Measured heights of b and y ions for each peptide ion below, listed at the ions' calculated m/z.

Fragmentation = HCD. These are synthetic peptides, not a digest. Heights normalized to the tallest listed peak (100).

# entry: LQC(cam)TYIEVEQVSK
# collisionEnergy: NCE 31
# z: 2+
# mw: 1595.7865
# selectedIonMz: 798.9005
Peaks
147.113 -- 6 <y1>
234.145 -- 26 <y2>
242.150 -- 100 <b2>
333.213 -- 12 <y3>
402.181 -- 24 <b3>
461.272 -- 23 <y4>
503.228 -- 4 <b4>
590.314 -- 35 <y5>
666.292 -- 6 <b5>
678.329 -- 2 <y11++>
689.383 -- 34 <y6>
779.376 -- 2 <b6>
818.425 -- 66 <y7>
908.418 -- 2 <b7>
931.509 -- 67 <y8>
1007.487 -- 1 <b8>
1094.573 -- 52 <y9>
1195.620 -- 46 <y10>
1264.588 -- 1 <b10>
1355.651 -- 81 <y11>
END

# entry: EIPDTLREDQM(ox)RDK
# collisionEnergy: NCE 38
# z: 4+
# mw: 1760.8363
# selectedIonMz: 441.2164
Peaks
147.113 -- 87 <y1>
243.134 -- 19 <b2>
262.140 -- 21 <y2>
283.142 -- 26 <y4++>
347.171 -- 8 <y5++>
418.241 -- 21 <y3>
436.551 -- 18 <y10+++>
474.893 -- 24 <y11+++>
507.244 -- 32 <y12+++>
547.256 -- 13 <y8++>
603.798 -- 23 <y9++>
654.322 -- 62 <y10++>
693.335 -- 15 <y5>
711.836 -- 100 <y11++>
937.404 -- 5 <y7>
END

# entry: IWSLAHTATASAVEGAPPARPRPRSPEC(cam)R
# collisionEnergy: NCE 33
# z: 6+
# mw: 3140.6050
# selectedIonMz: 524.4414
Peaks
175.119 -- 6 <y1>
300.171 -- 11 <b2>
335.150 -- 10 <y2>
387.203 -- 2 <b3>
451.219 -- 4 <y7++>
461.246 -- 2 <y11+++>
491.261 -- 2 <b9++>
493.597 -- 2 <y12+++>
525.948 -- 25 <y13+++>
526.780 -- 2 <b10++>
549.627 -- 5 <y14+++>
568.634 -- 68 <y15+++>
570.296 -- 4 <b11++>
611.648 -- 100 <y16+++>
644.671 -- 31 <y17+++>
655.349 -- 3 <b13++>
663.350 -- 2 <b20+++>
668.350 -- 17 <y18+++>
691.365 -- 3 <y11++>
697.361 -- 13 <y19+++>
719.870 -- 2 <b14++>
721.040 -- 6 <y20+++>
754.722 -- 4 <y21+++>
778.401 -- 4 <y22+++>
END

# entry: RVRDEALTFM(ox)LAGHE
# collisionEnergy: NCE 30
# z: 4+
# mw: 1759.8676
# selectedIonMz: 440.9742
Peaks
148.060 -- 8 <y1>
206.643 -- 1 <b3++>
263.635 -- 2 <y5++>
264.156 -- 11 <b4++>
285.119 -- 23 <y2>
328.677 -- 4 <b5++>
337.152 -- 4 <y6++>
342.141 -- 25 <y3>
364.196 -- 9 <b6++>
410.687 -- 1 <y7++>
413.178 -- 41 <y4>
420.738 -- 24 <b7++>
471.262 -- 85 <b8++>
526.262 -- 40 <y5>
544.796 -- 100 <b9++>
618.314 -- 25 <b10++>
673.297 -- 9 <y6>
674.856 -- 1 <b11++>
710.374 -- 2 <b12++>
END

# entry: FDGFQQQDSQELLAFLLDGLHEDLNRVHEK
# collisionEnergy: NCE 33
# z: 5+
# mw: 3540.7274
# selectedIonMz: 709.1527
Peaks
147.113 -- 16 <y1>
207.111 -- 5 <y3++>
263.103 -- 27 <b2>
299.175 -- 3 <y7+++>
320.124 -- 33 <b3>
413.214 -- 12 <y3>
448.259 -- 6 <y7++>
467.193 -- 15 <b4>
505.773 -- 4 <y8++>
512.283 -- 5 <y4>
521.262 -- 6 <y13+++>
558.957 -- 16 <y14+++>
595.251 -- 23 <b5>
596.651 -- 16 <y15+++>
638.823 -- 19 <y10++>
645.674 -- 26 <y16+++>
669.353 -- 20 <y17+++>
695.365 -- 11 <y11++>
707.048 -- 6 <y18+++>
723.310 -- 12 <b6>
723.876 -- 61 <y12++>
781.390 -- 68 <y13++>
830.443 -- 13 <y21+++>
837.932 -- 100 <y14++>
851.368 -- 7 <b7>
859.454 -- 5 <y22+++>
894.474 -- 58 <y15++>
966.395 -- 6 <b8>
968.008 -- 45 <y16++>
1003.526 -- 58 <y17++>
1010.538 -- 10 <y8>
1060.068 -- 16 <y18++>
1310.528 -- 7 <b11>
END

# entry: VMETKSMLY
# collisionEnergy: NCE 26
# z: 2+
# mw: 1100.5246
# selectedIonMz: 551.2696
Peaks
182.081 -- 44 <y1>
231.116 -- 33 <b2>
295.165 -- 9 <y2>
360.159 -- 5 <b3>
404.191 -- 1 <b7++>
460.733 -- 2 <b8++>
461.206 -- 2 <b4>
501.735 -- 11 <y8++>
513.238 -- 1 <y4>
589.301 -- 2 <b5>
641.333 -- 7 <y5>
676.333 -- 3 <b6>
742.380 -- 25 <y6>
807.374 -- 14 <b7>
871.423 -- 100 <y7>
920.458 -- 28 <b8>
1002.463 -- 28 <y8>
END

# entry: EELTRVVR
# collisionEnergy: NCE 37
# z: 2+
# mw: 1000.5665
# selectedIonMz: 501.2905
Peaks
175.119 -- 100 <y1>
259.092 -- 45 <b2>
265.182 -- 5 <y4++>
274.187 -- 17 <y2>
315.166 -- 1 <b5++>
315.706 -- 7 <y5++>
372.177 -- 2 <b3>
372.248 -- 69 <y6++>
373.256 -- 34 <y3>
436.769 -- 49 <y7++>
473.224 -- 2 <b4>
529.357 -- 1 <y4>
629.325 -- 20 <b5>
630.405 -- 2 <y5>
728.394 -- 16 <b6>
743.489 -- 4 <y6>
827.462 -- 20 <b7>
872.531 -- 1 <y7>
END